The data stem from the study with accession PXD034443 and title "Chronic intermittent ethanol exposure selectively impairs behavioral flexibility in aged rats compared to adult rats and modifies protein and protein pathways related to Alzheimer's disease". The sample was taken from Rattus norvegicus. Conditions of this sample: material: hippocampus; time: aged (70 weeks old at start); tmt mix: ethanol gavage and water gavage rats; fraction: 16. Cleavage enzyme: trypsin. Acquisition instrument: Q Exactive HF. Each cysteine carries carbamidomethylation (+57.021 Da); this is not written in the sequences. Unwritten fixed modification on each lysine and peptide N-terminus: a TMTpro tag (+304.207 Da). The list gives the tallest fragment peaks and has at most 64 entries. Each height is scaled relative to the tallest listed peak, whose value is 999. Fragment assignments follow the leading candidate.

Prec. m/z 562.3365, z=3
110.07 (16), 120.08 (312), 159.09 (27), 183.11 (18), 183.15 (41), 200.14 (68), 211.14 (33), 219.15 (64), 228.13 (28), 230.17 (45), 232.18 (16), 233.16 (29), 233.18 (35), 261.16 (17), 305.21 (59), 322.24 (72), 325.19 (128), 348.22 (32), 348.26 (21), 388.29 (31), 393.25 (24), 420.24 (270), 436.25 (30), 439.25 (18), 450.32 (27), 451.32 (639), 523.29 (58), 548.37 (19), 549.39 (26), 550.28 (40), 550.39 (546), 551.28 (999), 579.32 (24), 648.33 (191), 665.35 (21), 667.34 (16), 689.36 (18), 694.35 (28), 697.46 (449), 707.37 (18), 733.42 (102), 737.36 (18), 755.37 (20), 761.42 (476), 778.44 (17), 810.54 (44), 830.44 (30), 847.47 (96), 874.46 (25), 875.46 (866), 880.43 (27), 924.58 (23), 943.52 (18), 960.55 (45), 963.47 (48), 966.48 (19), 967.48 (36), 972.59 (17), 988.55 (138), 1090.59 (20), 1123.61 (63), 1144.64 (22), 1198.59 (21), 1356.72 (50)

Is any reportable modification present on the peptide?
None to report.

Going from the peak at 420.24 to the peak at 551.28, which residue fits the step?
Here the gap is 131.04, a match for methionine (M) with its residue mass of 131.04.

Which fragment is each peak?
b(2) (551.28) | b(5) (875.46) | y(1) (451.32) | y(2) (550.39) | b(4) (761.42) | y(3) (697.46) | immonium F (120.08) | b(1) (420.24) | b(3) (648.33) | b(6) (988.55) | int. PLN (325.19) | a(4) (733.42) | a(5) (847.47) | int. LN-CO (200.14) | tag ion (305.21) | a(2) (523.29) | a(6) (960.55) | y(4) (810.54) | int. PL-CO (183.15) | int. PL (211.14) | int. IF-CO (233.16) | int. LN (228.13) | y(5) (924.58) | int. IF (261.16)

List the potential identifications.
DMPLNIFVK
Chance of being right: 99%

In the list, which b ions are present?
b1, b2, b3, b4, b5 and b6.